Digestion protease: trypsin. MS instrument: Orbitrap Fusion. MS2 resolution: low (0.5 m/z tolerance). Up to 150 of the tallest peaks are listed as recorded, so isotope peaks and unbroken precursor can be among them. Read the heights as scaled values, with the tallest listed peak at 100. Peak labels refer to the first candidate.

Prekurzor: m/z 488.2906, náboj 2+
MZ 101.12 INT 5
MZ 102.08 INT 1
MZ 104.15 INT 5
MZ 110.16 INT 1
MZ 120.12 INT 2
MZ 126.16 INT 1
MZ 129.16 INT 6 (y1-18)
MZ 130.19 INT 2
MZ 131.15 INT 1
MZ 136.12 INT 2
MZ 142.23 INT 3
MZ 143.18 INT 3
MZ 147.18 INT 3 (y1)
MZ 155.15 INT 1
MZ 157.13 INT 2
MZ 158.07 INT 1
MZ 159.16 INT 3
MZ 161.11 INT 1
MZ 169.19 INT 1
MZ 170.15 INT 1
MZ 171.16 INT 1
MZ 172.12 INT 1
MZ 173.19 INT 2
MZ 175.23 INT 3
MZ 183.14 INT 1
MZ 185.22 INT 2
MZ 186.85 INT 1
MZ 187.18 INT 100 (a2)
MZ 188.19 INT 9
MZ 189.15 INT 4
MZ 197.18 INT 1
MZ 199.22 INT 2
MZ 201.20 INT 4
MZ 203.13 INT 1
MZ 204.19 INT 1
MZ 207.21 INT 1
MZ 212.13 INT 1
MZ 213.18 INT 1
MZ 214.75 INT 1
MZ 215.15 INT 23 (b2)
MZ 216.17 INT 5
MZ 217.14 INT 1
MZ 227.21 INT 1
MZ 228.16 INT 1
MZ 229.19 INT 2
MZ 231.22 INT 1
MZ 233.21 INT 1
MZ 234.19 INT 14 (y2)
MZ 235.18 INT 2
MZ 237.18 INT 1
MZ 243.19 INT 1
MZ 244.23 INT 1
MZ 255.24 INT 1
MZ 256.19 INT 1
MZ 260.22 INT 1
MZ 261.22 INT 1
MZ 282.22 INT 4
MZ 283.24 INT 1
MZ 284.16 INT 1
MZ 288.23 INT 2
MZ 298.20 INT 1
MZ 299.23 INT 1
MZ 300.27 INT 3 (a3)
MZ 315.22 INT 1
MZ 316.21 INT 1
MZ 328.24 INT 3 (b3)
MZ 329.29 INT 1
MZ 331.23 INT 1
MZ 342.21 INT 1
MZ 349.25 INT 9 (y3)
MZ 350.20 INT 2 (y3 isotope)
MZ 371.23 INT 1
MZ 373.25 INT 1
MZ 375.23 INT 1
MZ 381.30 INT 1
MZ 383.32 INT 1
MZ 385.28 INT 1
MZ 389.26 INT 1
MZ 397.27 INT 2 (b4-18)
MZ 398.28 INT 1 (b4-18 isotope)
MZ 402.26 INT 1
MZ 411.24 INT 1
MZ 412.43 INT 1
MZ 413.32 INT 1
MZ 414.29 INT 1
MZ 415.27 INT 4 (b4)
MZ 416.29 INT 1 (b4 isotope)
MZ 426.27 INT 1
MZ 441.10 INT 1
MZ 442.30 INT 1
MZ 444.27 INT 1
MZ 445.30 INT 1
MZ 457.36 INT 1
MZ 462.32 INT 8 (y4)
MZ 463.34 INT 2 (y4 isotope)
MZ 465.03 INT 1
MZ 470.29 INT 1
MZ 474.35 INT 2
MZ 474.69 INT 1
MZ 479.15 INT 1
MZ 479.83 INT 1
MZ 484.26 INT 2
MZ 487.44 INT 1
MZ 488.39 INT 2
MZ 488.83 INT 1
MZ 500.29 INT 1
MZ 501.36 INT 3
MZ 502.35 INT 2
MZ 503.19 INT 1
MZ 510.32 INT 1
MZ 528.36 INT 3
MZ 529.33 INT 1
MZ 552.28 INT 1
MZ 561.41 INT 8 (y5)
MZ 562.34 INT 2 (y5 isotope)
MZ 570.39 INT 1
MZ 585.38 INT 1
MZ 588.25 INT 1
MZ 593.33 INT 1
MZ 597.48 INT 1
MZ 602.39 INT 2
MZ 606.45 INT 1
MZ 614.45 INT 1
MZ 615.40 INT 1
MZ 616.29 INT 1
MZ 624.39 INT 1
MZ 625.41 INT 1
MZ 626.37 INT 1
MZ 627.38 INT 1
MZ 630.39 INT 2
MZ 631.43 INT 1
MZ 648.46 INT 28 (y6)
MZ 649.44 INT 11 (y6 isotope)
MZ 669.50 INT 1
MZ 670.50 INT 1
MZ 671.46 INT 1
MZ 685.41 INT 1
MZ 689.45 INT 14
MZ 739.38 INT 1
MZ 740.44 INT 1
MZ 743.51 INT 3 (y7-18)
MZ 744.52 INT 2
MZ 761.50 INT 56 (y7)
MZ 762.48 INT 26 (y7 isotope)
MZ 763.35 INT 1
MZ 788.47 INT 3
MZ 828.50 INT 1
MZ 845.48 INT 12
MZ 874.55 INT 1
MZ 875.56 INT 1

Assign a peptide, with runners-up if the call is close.
TIISVLDSK (confidence 99%)

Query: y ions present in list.
y1, y2, y3, y4, y5, y6 and y7.

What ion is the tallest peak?
At m/z 187.18: a2, corresponding to the first 2 residues (TI), charge 1+, minus CO.